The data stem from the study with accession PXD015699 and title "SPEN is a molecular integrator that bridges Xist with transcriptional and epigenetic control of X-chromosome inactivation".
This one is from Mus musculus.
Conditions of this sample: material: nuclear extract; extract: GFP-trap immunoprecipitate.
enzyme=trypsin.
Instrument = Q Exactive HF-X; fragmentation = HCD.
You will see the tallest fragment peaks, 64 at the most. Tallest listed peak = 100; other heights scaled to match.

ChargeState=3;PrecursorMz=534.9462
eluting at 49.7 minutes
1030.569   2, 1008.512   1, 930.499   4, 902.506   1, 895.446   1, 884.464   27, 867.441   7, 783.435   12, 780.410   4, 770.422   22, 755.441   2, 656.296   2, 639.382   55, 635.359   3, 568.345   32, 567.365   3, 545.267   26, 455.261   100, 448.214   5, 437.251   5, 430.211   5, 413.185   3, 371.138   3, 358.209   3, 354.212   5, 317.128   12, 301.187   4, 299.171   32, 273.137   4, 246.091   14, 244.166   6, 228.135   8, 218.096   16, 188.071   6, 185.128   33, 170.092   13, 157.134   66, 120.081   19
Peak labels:
- y4, 448.214
- y5 +P, 545.267
- y5 2+, 273.137
- b5, 567.365
- b7 +SE, 783.435
- b8 +F, 930.499
- y6-NH3, 656.296
- b4-NH3, 437.251
- a7, 755.441
- a8, 902.506
- immonium F, 120.081
Best hit: RPSLLSEFQPGSER (prob. 90%)
Modified residues: none; Formula: C69H111N21O23; Error: +0.4 ppm; Bonds covered: 5 of 13; Source protein: Nuclear receptor corepressor 2 (Ncor2, Q9WU42); Precursor neutral mass: 1601.817 Da
Likely co-fragmented peptide: ALNMAIPGGPK/2 at m/z 534.80, with b2 185.128, y2 244.166, b3 299.171, y3 301.187, y4 358.209, b4 430.211, y5 455.261, y6 568.345, y7 639.382, y8 770.422, y9 884.464